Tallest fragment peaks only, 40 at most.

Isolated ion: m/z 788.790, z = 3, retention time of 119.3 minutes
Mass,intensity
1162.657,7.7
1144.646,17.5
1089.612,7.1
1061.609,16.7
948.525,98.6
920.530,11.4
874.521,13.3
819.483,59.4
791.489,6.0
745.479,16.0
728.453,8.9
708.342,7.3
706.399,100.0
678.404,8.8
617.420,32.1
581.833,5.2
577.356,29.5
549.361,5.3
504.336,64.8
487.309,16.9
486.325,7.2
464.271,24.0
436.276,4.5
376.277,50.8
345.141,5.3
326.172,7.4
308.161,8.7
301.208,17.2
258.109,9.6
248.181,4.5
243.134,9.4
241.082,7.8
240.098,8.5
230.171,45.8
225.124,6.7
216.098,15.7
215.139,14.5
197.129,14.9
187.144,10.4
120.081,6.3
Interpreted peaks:
376.277  y1
504.336  y2
617.420  y3
745.479  y4
874.521  y5
1089.612  y7
301.208  b1
464.271  b2
577.356  b3
706.399  b4
819.483  b5
948.525  b6
1061.609  b7
1162.657  b8
486.325  y2-H2O
487.309  y2-NH3
728.453  y4-NH3
1144.646  b8-H2O
436.276  a2
549.361  a3
678.404  a4
791.489  a5
920.530  a6
187.144  int. IT-CO
197.129  int. IT-H2O
215.139  int. IT
216.098  int. SQ
225.124  int. LE-H2O
240.098  int. QE-H2O
243.134  int. LE
258.109  int. QE
345.141  int. SQE
230.171  intact tag
Peptide call: (+229.16)-AYLELEITLSQEQIQK(+229.16)
Estimated probability: 0.99
Modified residues: a TMT 6/10/11-plex tag on the N-terminus and a TMT 6/10/11-plex tag on K16 | Chemical formula: C101[13C]8H180N22[15N]2O33 | Calculated monoisotopic mass: 2363.3354 Da | Share of listed intensity explained: 94% | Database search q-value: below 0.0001 | Source protein: Reticulon-1 (Rtn1, Q8K0T0) | Taxon: Mus musculus | Precursor neutral mass: 2363.348 Da | Order not shown by the fragments: S10-Q11

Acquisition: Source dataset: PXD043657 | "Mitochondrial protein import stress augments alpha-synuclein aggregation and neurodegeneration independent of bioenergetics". Taxonomy: Mus musculus. Conditions of this sample: material: spinal cord, Triton X-100 insoluble fraction; extract: 0.5% Triton X-100 insoluble fraction. Proteolytic enzyme: trypsin. Source instrument: Orbitrap Fusion Lumos.